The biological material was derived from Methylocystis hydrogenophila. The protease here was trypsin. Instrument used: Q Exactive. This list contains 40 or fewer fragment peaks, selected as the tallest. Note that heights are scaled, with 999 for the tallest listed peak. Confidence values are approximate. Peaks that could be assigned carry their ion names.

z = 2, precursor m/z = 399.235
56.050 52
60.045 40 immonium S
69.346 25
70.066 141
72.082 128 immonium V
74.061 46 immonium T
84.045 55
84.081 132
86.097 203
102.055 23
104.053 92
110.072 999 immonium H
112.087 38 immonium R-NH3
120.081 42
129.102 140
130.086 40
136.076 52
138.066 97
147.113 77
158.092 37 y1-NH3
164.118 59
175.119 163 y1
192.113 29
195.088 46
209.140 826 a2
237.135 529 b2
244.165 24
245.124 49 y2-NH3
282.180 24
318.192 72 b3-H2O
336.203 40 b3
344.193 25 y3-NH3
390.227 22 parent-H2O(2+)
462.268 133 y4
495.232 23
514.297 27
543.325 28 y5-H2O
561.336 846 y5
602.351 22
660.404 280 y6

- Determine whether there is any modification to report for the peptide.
  No.

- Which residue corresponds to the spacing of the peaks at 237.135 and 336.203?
  Observed difference: 99.068. Matching residue: valine (V). Residue mass: 99.068.

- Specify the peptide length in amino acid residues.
  The peptide is 7 residues long.

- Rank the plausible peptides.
  HVVTVSR
Conf.: secure